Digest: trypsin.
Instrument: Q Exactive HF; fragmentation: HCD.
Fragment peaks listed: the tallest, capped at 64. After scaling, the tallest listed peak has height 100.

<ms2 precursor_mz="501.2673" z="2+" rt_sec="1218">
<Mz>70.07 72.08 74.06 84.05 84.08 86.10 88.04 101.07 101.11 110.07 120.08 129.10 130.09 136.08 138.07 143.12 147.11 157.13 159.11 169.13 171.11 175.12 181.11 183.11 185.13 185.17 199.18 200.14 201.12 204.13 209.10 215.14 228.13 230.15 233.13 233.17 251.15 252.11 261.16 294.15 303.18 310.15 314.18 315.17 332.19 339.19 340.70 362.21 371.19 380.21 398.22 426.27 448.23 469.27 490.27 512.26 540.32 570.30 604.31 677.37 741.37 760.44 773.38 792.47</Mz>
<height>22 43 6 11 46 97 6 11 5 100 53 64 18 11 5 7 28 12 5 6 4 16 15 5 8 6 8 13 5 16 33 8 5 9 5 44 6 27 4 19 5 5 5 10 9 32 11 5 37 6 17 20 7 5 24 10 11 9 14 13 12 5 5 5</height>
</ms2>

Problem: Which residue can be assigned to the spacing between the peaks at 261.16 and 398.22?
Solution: The gap equals 137.06 and corresponds to histidine (H), which has a residue mass of 137.06.

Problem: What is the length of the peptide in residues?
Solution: The peptide has 8 residues.

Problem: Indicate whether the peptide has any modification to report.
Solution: The answer is yes: oxidation on M7.

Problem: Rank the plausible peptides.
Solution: FIHNPVM(ox)K
Certainty: 99%

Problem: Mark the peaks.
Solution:
147.11,y1 +K
294.15,y2 +M(ox)
490.27,y4 +PV
604.31,y5 +N
741.37,y6 +H
371.19,y6++
261.16,b2 +FI
398.22,b3 +H
512.26,b4 +N
129.10,y1-H2O
130.09,y1-NH3
230.15,y2-CH4SO
426.27,y4-CH4SO
540.32,y5-CH4SO
677.37,y6-CH4SO
339.19,y6-CH4SO++
380.21,b3-H2O
233.17,a2
469.27,p-CH4SO++
251.15,internal IH
252.11,internal HN
448.23,internal HNPV
70.07,immonium P
72.08,immonium V
84.08,immonium K-NH3
86.10,immonium L/I
101.11,immonium K
110.07,immonium H
120.08,immonium F

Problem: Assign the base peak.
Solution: m/z 110.07 is assigned as immonium H, that is, the immonium ion of histidine.

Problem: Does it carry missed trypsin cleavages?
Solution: Count: 0.

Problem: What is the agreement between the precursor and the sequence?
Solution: We calculate m/z 501.2655, so the error is +3.6 ppm.